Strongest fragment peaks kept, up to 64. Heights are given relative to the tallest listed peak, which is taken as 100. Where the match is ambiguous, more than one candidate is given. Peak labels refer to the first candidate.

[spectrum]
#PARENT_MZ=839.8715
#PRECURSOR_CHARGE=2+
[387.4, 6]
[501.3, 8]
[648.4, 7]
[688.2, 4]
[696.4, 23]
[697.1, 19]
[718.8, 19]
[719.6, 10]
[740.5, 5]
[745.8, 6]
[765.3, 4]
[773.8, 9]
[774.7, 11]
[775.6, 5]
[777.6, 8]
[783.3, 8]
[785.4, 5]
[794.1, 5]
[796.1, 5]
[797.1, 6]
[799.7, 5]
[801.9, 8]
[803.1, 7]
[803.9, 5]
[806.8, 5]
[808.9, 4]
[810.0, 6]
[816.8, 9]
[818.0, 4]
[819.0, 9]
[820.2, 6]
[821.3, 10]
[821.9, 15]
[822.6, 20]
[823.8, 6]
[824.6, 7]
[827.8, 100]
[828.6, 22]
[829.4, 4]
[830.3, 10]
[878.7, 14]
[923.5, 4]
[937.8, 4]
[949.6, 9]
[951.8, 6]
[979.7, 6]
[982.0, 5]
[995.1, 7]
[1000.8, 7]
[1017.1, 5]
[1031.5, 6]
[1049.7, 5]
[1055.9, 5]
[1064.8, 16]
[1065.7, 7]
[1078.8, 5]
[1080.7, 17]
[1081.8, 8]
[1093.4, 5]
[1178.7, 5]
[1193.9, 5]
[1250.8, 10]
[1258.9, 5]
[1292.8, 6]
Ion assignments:
387.4	y3
501.3	y4
648.4	y5
777.6	y6
878.7	y7
949.6	y8
1064.8	y9
1250.8	y11
1031.5	b9
1178.7	b10
1292.8	b11
1065.7	y9 iso1
Best hit: ELWGEDATEFNPDR (prob. 99%)
Modifications: none
Formula: C73H103N19O27
Theoretical neutral mass: 1677.7271 Da
Bonds covered: 8 of 13
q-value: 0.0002
Residues whose order the peaks leave open: E1-W3, G4-E5, P12-R14

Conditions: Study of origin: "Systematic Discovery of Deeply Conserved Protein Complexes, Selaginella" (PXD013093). Sampled organism(s): Selaginella moellendorffii. Sample details: run type: fraction series; material: green tissue; extract: native protein extract, size exclusion chromatography; fraction: SEC fraction 04. Digest: trypsin. Instrument for these spectra: Orbitrap Fusion Lumos. Fragment m/z values are accurate only to about 0.5.